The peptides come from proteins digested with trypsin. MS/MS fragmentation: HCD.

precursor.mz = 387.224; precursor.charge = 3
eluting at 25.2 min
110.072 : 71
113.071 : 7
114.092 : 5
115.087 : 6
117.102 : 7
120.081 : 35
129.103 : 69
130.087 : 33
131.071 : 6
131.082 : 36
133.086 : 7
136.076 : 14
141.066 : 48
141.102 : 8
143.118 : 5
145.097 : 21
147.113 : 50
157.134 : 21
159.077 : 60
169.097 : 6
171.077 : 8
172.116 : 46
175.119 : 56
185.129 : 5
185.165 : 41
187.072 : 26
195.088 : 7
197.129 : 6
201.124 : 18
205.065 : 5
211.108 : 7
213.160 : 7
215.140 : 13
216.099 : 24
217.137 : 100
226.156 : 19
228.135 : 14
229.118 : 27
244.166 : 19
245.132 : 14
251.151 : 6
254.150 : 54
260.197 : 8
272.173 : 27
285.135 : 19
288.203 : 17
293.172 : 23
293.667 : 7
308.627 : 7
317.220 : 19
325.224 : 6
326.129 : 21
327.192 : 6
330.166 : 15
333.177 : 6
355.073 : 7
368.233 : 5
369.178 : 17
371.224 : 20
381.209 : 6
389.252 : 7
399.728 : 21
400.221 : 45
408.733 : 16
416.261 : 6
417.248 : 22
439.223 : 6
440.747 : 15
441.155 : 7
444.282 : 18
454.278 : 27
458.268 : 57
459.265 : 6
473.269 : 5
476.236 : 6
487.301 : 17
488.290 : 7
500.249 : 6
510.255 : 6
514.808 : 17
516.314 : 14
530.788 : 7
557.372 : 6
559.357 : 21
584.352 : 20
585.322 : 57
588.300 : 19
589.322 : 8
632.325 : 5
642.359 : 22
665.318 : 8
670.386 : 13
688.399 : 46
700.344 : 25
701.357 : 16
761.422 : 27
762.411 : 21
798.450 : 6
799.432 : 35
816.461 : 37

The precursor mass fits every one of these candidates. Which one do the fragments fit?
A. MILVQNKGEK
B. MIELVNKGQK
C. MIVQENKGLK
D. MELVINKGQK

The answer is C. b and y ions with a match: 5 for A, 4 for B, 10 for C and 2 for D.

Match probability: 99%
Fragment annotation: 147.113 [y1 +K] | 260.197 [y2 +L] | 317.220 [y3 +G] | 559.357 [y5 +NK] | 688.399 [y6 +E] | 816.461 [y7 +Q] | 408.733 [y7++] | 458.268 [y8++ +V] | 514.808 [y9++ +I] | 245.132 [b2 +MI] | 129.103 [y1-H2O] | 130.087 [y1-NH3] | 670.386 [y6-H2O] | 798.450 [y7-H2O] | 799.432 [y7-NH3] | 399.728 [y7-H2O++] | 400.221 [y7-NH3++] | 217.137 [a2] | 500.249 [int(QENK)]